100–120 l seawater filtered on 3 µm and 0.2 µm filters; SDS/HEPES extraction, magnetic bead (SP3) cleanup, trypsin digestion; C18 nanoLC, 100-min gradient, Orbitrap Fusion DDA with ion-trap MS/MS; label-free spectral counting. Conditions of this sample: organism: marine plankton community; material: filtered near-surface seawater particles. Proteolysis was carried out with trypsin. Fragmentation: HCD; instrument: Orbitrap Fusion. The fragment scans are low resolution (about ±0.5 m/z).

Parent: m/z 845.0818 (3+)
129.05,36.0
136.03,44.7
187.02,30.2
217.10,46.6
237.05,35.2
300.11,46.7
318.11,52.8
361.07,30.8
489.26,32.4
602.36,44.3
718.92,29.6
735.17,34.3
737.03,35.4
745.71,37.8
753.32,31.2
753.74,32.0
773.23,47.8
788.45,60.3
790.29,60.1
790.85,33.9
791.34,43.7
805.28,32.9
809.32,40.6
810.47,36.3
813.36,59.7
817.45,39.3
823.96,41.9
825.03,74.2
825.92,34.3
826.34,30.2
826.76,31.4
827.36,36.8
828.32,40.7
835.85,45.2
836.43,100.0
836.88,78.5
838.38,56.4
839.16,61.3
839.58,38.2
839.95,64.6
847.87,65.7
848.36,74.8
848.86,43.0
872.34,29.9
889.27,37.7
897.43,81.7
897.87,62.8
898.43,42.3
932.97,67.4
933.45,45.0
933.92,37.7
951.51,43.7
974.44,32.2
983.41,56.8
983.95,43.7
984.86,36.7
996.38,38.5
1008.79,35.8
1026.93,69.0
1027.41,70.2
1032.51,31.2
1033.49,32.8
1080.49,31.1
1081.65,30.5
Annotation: y_3 361.07; y_4 489.26; y_5 602.36; y_7 838.38; y_8 951.51; y_9 1080.49; y_14(2+) 790.29; y_15(2+) 847.87; y_16(2+) 897.43; y_17(2+) 932.97; y_18(2+) 983.95; y_19(2+) 1026.93; b_2 217.10; b_3 318.11; immonium Y 136.03
Interpretation: SETYSTAVDGQTNVEIHVLQGER, probability 99%
Mods: none
Chemical formula: C106H169N31O41
Calculated monoisotopic mass: 2532.2092 Da
Error: +5.7 ppm
Intensity explained: 26%
Bond coverage: 14 of 22
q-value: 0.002
Neutral mass: 2532.224 Da
Order not fixed by the main ion series: S1-E2, G10-V14, H17-V18, G21-R23